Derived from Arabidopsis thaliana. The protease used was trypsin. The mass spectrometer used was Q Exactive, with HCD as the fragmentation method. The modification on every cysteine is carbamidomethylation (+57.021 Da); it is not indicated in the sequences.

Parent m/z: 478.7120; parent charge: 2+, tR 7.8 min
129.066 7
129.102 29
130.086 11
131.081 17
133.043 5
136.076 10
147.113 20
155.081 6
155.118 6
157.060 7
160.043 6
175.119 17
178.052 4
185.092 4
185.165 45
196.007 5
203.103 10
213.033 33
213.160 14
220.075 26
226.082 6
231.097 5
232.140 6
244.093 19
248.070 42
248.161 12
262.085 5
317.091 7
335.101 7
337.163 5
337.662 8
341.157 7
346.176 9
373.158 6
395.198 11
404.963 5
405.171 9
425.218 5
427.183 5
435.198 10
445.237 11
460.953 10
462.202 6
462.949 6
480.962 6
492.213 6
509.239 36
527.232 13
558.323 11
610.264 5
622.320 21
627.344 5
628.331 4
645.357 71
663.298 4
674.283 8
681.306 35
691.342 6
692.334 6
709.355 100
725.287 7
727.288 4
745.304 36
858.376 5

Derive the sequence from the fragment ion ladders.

Given a precursor m/z of 478.7120 and a charge of 2+, the neutral mass equals 955.409 Da.

Here is the y series, read from the C-terminus and starting from water plus a proton (19.018):
y1 147.113: +128.095 = K
y2 248.161: +101.048 = T
y3 395.198: +147.037 = M(+15.99)
y4 509.239: +114.041 = N
y5 622.320: +113.081 = L/I
y6 709.355: +87.035 = S
From the final y ion to the whole peptide (MH+): 247.06 = maybe C(+57.02) + S; order not shown

We read the b series from the N-terminus, starting from a proton (1.007):
b2 248.070: +247.063 = maybe C(+57.02) + S; order not shown
b3 335.101: +87.031 = S

Together the steps give <247.063>SLNM[Oxidation]TK, with each open stretch written as its mass. L stands for leucine or isoleucine, which have the same mass.

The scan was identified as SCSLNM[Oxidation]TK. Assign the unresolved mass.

- SC[Carbamidomethyl]: calculated 247.063, observed 247.063
Calculated mass 955.410 Da; observed 955.409 Da.

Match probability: 0.99
Annotation:
mz,ion
147.113,y1
248.161,y2
395.198,y3
509.239,y4
622.320,y5
709.355,y6
435.198,y7(2+)
248.070,b2
335.101,b3
129.102,y1-H2O
130.086,y1-NH3
445.237,y4-CH4SO
492.213,y4-NH3
558.323,y5-CH4SO
645.357,y6-CH4SO
691.342,y6-H2O
692.334,y6-NH3
346.176,y6-H2O(2+)
317.091,b3-H2O
220.075,a2
462.202,internal-SLNM[Oxidation]
133.043,imm. C(cam)